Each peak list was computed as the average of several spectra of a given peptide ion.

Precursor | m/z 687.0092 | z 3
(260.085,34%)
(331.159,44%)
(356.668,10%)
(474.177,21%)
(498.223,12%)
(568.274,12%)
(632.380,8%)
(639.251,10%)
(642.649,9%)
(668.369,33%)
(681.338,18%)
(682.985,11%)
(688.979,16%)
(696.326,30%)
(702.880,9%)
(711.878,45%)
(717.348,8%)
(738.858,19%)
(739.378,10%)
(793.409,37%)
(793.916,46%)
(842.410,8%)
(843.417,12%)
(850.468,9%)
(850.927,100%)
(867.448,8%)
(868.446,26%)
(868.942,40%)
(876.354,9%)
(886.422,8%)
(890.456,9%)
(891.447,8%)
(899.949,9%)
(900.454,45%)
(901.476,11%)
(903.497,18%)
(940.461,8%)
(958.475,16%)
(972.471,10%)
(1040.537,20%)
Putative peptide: GSDVDYSPVVHSYAIVTLH - 0.90
Modifications: none
Molecular formula: C93H139N23O30
Calculated mass: 2058.0058 Da
Matched intensity: 53%
Cleavages seen: 7 of 18
Fragment ions: {"b3+": 260.085, "b5+": 474.177, "y12++": 668.369, "parent-NH3+++": 681.338, "y13-H2O++": 702.880, "y13++": 711.878, "y14++": 793.409, "y14++ isotope": 793.916, "y15++": 850.927, "y16-H2O++": 891.447, "y16++": 900.454, "y8+": 903.497, "y9+": 1040.537}

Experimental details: Taxonomy: Zea mays. The fragments were produced by CID.